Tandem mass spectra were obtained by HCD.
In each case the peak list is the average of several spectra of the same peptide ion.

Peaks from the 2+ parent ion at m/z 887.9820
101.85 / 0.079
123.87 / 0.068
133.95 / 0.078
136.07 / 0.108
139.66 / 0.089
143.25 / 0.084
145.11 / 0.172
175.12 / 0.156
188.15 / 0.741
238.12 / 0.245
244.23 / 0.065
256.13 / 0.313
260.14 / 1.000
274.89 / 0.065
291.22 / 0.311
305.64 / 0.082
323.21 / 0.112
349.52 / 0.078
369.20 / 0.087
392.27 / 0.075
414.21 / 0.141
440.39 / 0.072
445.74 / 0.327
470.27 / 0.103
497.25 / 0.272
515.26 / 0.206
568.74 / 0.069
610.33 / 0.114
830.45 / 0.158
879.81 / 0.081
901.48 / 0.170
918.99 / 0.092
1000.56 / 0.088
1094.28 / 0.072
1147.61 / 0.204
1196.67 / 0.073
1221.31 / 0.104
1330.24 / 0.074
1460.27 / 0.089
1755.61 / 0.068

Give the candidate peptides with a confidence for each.
[iTRAQ4plex]-DPGTIFVAGATGQAGIR
Assignment confidence: high

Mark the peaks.
145.11 [intact tag]; 175.12 [y1]; 238.12 [internal-PGT-H2O]; 256.13 [internal-PGT]; 260.14 [b1]; 414.21 [b3]; 497.25 [b4-H2O]; 515.26 [b4]; 610.33 [b5-H2O]; 830.45 [y9]; 901.48 [y10]; 1000.56 [y11]; 1147.61 [y12]

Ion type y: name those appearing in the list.
y1, y9, y10, y11 and y12.

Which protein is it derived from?
Protein PLASTID TRANSCRIPTIONALLY ACTIVE 16, chloroplastic (PTAC16, Q9STF2), residues 90 to 106.

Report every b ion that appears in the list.
b1, b3 and b4.

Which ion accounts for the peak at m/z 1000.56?
You are looking at y11 at m/z 1000.56, which corresponds to the last 11 residues (VAGATGQAGIR), charge 1+.